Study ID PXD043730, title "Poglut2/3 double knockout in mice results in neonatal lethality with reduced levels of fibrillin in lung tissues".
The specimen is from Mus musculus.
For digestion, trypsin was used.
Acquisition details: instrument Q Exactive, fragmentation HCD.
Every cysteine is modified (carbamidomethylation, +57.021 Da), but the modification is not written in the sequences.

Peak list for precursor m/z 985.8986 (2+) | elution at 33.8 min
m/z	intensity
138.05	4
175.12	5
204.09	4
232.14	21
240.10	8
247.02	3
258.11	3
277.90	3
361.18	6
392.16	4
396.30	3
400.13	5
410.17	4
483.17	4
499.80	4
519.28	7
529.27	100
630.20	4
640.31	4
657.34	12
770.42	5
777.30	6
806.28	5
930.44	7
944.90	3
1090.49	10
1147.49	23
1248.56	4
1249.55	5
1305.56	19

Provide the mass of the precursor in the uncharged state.
1969.783 Da, which is the difference m/z − 1.00728 multiplied by 2.

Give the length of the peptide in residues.
17 residues in total.

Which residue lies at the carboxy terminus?
Residue: arginine (R).

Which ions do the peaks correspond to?
| m/z | ion |
|---|---|
| 175.12 | y1 |
| 232.14 | y2 |
| 240.10 | b2-18 |
| 258.11 | b2 |
| 361.18 | y3 |
| 400.13 | b3-18 |
| 529.27 | y5 |
| 640.31 | y6-17 |
| 657.34 | y6 |
| 770.42 | y7 |
| 806.28 | b7-18 |
| 930.44 | y8 |
| 1090.49 | y9 |
| 1147.49 | y10 |
| 1248.56 | y11 |
| 1305.56 | y12 |

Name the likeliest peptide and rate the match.
EQCTM(+15.99)GTGCCLQPAEGR, 99%

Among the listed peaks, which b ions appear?
b2.

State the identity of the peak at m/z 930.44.
Identity of m/z 930.44: y8 - the last 8 residues (CLQPAEGR), charge 1+.